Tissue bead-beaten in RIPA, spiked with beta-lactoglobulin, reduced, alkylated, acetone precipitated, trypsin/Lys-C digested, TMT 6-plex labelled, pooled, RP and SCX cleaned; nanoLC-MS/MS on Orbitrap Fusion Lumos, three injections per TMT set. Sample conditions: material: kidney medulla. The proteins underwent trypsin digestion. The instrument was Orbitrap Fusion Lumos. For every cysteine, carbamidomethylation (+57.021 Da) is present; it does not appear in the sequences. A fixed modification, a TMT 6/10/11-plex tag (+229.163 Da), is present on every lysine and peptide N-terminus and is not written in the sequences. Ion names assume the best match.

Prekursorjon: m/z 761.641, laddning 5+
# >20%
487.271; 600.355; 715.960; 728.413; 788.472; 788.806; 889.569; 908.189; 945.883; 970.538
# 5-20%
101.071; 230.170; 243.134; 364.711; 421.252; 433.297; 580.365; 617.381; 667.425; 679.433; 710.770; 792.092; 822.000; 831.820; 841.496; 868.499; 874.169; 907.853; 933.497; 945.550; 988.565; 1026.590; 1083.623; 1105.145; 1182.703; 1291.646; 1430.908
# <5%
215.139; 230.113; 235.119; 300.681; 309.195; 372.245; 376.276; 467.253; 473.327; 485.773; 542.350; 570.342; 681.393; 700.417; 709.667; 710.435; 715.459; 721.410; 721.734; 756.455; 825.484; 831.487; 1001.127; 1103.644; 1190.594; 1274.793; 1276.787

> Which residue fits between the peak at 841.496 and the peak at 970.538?
Measured gap 129.042 versus residue mass 129.043: a match to glutamate (E).

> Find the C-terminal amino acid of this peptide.
K, that is, lysine.

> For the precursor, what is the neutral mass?
Take the m/z, subtract 1.00728, multiply what remains by 5, and you get 3803.169 Da.

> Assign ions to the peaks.
imm. Q	101.071
internal IT	215.139
internal TQ	230.113
intact tag	230.170
internal PH	235.119
internal LE	243.134
b2	372.245
y1	376.276
y2	433.297
b3	487.271
internal PSK	542.350
internal KPD	570.342
y3	580.365
b4	600.355
y4	679.433
a5	700.417
y13+++	710.435
y13+++ iso1	710.770
y9++	715.960
b5	728.413
y15+++	788.472
y15+++ iso1	788.806
b17+++	792.092
y11++	822.000
y16+++	831.487
y16+++ iso1	831.820
b6	841.496
y17+++	874.169
y6	889.569
y18+++	907.853
y18+++ iso1	908.189
internal PHEKPD	933.497
y19+++	945.550
y19+++ iso1	945.883
b7	970.538
y20+++	988.565
b8	1083.623
y9	1430.908

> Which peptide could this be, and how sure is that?
AADLQLEITQEPHEKPDPSKPLVFGK, probability 0.99

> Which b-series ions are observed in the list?
b2, b3, b4, b5, b6, b7, b8 and b17.

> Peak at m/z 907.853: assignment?
The m/z 907.853 peak is y18+++, meaning the last 18 residues (TQEPHEKPDPSKPLVFGK), charge 3+.